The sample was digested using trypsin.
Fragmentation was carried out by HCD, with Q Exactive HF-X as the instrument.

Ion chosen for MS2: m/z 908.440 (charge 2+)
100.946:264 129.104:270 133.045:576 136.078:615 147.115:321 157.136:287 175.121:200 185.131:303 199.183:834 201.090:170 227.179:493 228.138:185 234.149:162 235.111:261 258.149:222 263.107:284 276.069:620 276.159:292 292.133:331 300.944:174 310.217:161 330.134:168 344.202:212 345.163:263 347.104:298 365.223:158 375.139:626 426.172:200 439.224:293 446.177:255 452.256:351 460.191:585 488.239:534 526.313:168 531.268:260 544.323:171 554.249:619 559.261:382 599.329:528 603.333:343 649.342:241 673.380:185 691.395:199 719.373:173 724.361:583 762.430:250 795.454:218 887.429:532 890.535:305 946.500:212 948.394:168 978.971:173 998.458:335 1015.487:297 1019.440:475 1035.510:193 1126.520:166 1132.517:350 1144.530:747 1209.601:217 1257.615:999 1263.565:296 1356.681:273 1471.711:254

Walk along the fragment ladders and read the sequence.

The precursor is at m/z 908.440, its charge is 2+, and its neutral mass is 1814.865 Da.

y ladder as read from the C-terminus, with water plus a proton (19.018) as the base:
y1 147.115: +128.097 = K
y2 276.159: +129.044 = E
y3 439.224: +163.065 = Y
y4 554.249: +115.025 = D
y6 724.361: +170.112 = maybe A + V, or G + L/I; order not shown
y7 887.429: +163.068 = Y
y8 1015.487: +128.058 = Q
y9 1144.530: +129.043 = E
y10 1257.615: +113.085 = L/I
y11 1356.681: +99.066 = V
y12 1471.711: +115.030 = D
From the last y ion to the whole peptide (MH+): 344.16 = a stretch that the mass alone does not identify

The b-ion series, read from the N-terminus, with a start of 1.007 (one proton):
b2 185.131: +184.124 = maybe A + L/I; order not shown
b3 345.163: +160.032 = C(+57.02)
b4 460.191: +115.028 = D
b5 559.261: +99.070 = V

Together the steps give <184.124>C(+57.02)DVLEQY<170.112>DYEK, with each open stretch written as its mass. Each L may be isoleucine.

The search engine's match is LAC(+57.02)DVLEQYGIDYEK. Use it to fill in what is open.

- LA: calculated 184.121, observed 184.124
- GI: calculated 170.106, observed 170.112
Whole peptide: calculated 1814.840 Da, measured 1814.865.

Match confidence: 0.99
Peak identities:
* 129.104 = y1-H2O
* 133.045 = immonium C(cam)
* 136.078 = immonium Y
* 147.115 = y1
* 157.136 = a2
* 185.131 = b2
* 258.149 = y2-H2O
* 276.069 = C(+57.02)D internal
* 276.159 = y2
* 292.133 = QY internal
* 345.163 = b3
* 347.104 = AC(+57.02)D internal
* 375.139 = C(+57.02)DV internal
* 439.224 = y3
* 446.177 = AC(+57.02)DV internal
* 460.191 = b4
* 531.268 = a5
* 554.249 = y4
* 559.261 = b5
* 724.361 = y6
* 887.429 = y7
* 998.458 = y8-NH3
* 1015.487 = y8
* 1126.520 = y9-H2O
* 1132.517 = b10-NH3
* 1144.530 = y9
* 1257.615 = y10
* 1356.681 = y11
* 1471.711 = y12
Looks chimeric with: DFYQMIAC(+57.02)YHPDEK (2+), giving b2 263.107, b3 426.172, y4 488.239, y7 948.394, y8 1019.440, y10 1263.565